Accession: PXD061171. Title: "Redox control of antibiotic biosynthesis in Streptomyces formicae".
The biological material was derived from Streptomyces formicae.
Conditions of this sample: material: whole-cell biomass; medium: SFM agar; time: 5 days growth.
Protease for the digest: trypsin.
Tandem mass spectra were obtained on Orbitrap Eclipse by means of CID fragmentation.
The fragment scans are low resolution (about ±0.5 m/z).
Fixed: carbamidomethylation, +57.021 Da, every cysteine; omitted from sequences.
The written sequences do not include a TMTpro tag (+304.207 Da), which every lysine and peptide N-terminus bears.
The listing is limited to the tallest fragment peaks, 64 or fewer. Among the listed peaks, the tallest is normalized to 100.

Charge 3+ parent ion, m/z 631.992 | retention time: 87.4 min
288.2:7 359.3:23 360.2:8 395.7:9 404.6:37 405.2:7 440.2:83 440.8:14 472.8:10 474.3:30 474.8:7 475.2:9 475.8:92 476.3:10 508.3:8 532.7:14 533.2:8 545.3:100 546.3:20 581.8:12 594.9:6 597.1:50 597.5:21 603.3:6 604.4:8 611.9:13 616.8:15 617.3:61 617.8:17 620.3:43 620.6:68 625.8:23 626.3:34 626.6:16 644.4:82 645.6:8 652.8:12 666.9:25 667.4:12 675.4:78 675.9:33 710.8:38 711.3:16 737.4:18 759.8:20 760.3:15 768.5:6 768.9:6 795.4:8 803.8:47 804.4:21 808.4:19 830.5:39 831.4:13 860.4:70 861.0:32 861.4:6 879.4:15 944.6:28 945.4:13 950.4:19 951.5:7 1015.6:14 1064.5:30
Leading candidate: SESEAAANWVADALR
Certainty: 0.99
Modified residues: only the fixed ones
Monoisotopic mass: 1892.9553 Da
Share of listed intensity explained: 55%
Cleavages seen: 11 of 14
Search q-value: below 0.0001
Source protein: Catalyzes the cleavage of p-aminobenzoyl-glutamate to p-aminobenzoate and glutamate, subunit A (KY5_0868, A0A291Q315)
Residues: 39-53
Precursor neutral mass: 1892.954 Da
Peaks accounted for:
288.2: y2
359.3: y3
360.2: y3 13C
472.8: y8 2+
474.3: y4
475.8: b7 2+
508.3: y9 2+
532.7: b8 2+
545.3: y5
546.3: y5 13C
616.8: b9-H2O 2+
625.8: b9 2+
644.4: y6
645.6: y6 13C
675.4: b10 2+
710.8: b11 2+
737.4: b4
768.5: b12 2+
803.8: b13 2+
808.4: b5
830.5: y7
831.4: y7 13C
860.4: b14 2+
879.4: b6
944.6: y8
945.4: y8 13C
950.4: b7
951.5: b7 13C
1015.6: y9
1064.5: b8